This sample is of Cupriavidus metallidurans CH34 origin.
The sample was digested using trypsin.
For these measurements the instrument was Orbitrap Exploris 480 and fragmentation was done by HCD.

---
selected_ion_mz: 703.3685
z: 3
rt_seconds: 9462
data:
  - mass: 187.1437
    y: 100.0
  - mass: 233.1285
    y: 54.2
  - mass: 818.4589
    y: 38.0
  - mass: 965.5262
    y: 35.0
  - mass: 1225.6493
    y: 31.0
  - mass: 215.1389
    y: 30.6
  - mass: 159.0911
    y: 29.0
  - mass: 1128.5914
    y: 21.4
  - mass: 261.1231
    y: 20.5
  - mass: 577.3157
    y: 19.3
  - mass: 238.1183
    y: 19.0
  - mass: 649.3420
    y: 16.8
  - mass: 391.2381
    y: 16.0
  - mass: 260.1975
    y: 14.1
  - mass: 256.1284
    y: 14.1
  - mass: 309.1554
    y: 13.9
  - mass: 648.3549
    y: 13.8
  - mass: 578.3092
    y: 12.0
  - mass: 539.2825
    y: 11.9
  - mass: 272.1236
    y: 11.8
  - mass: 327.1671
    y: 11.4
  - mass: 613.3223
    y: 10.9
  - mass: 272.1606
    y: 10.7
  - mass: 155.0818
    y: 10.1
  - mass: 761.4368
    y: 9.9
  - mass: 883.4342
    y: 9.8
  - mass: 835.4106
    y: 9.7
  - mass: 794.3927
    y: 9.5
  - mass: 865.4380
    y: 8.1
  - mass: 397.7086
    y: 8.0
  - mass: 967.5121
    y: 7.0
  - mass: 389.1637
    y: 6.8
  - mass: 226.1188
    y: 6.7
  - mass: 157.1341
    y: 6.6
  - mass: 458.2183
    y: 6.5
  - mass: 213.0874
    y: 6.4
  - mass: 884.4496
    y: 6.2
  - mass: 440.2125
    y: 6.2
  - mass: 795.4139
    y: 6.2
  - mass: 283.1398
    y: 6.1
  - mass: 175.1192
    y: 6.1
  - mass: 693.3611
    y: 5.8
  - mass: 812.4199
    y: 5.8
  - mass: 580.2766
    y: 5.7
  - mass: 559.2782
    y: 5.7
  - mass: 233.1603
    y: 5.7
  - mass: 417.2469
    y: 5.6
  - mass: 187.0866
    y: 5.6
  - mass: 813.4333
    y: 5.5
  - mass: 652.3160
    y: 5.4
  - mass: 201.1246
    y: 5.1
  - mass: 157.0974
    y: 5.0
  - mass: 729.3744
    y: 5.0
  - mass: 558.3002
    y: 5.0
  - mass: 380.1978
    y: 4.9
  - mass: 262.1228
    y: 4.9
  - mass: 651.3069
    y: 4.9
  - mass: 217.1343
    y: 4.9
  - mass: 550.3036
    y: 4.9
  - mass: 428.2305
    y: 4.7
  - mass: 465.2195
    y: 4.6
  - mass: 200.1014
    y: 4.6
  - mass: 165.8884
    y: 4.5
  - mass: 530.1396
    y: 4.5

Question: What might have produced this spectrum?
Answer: TIGVDAPGTAPYFGLAWMLK
Posterior probability: 99%
Other candidates: none

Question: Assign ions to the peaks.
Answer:
int(PG)	155.0818
int(GV)	157.0974
imm(W)	159.0911
a2	187.1437
b2	215.1389
int(APG)	226.1188
int(PY-CO)	233.1285
int(PGT-H2O)	238.1183
int(PGT)	256.1284
y2	260.1975
int(PY)	261.1231
int(GVD)	272.1236
b3	272.1606
int(APGT)	327.1671
int(AWM)	389.1637
y3	391.2381
int(GLAW)	428.2305
b6-H2O	539.2825
y4	577.3157
y10++	613.3223
y5	648.3549
b8-H2O	693.3611
y6	761.4368
b9	812.4199
y7	818.4589
b10-H2O	865.4380
y8	965.5262
y9	1128.5914
y10	1225.6493

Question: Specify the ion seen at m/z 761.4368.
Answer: The peak at m/z 761.4368 comes from y6, that is, the last 6 residues (LAWMLK), charge 1+.

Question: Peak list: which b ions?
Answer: b2, b3 and b9.